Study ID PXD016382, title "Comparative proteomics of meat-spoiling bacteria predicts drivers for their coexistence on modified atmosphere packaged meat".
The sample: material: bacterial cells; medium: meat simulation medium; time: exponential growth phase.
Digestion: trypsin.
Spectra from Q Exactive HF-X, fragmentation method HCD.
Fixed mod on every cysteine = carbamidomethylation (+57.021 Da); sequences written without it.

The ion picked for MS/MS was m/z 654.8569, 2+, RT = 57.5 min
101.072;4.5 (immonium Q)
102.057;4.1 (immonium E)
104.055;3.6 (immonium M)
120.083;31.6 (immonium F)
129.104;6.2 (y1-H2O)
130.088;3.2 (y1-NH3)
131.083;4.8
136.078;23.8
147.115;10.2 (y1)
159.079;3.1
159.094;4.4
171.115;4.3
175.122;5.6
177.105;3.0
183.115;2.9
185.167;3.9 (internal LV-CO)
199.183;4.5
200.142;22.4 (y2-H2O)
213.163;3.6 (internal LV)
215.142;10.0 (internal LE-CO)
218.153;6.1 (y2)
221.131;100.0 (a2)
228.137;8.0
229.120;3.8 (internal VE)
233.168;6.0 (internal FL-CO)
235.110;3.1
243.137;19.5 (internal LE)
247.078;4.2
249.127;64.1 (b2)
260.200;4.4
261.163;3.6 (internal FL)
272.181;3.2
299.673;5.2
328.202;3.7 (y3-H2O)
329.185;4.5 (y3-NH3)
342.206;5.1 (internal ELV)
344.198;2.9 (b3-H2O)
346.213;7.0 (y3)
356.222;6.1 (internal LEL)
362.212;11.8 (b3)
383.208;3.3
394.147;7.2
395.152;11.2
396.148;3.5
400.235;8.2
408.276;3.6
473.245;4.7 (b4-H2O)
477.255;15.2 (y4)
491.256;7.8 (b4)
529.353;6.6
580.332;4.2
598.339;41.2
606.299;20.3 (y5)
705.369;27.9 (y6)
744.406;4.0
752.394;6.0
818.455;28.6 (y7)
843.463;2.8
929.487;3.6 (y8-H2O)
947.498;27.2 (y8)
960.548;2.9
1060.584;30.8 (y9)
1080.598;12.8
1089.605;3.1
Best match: TFLELVEMQAK
Estimated confidence: near certain
Modifications: none; Calculated monoisotopic mass: 1307.6795 Da; Error: +15.1 ppm; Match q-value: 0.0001; Protein match: Prenyltransferase (RAK27_00705, A0AAW9JU10); Protein positions: 5-15; Taxon: Carnobacterium maltaromaticum; Neutral mass: 1307.699 Da